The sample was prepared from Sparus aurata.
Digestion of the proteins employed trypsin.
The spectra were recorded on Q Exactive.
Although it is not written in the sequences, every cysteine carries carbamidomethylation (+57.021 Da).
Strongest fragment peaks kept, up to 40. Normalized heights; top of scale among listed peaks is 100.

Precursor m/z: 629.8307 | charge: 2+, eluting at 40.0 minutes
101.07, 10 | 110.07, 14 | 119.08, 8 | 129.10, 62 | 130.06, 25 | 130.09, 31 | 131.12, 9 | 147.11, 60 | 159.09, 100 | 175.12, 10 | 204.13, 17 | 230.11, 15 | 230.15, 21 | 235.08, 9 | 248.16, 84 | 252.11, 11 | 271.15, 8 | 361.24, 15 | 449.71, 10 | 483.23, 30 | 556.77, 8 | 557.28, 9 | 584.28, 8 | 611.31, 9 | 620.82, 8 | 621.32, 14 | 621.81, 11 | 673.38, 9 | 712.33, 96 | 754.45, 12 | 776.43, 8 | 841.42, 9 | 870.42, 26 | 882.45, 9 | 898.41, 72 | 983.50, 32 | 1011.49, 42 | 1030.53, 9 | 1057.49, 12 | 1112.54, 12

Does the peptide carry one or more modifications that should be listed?
No, none.

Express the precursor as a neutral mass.
Neutral mass: 1257.647 Da; formula: (m/z − 1.00728) × 2.

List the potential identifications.
RNPDTQWITK, 99%

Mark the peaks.
ion	m/z
imm W	159.09
b6	712.33
y2	248.16
b7	898.41
y1-H2O	129.10
y1	147.11
b8	1011.49
a8	983.50
y1-NH3	130.09
b4	483.23
a7	870.42
y2-H2O	230.15
y3	361.24
TQ internal	230.11
prec-NH3^2	621.32
b9	1112.54
imm Q	101.07
b7^2	449.71
b9^2 M+1	557.28
b2	271.15
y6	776.43
b5	584.28
b9^2	556.77
prec-H2O^2	620.82

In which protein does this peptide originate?
Ribosomal protein L15 (RPL15, A0A671W7R3), residues 144 to 153.

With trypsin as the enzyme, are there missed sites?
Uncut after R1; total 1.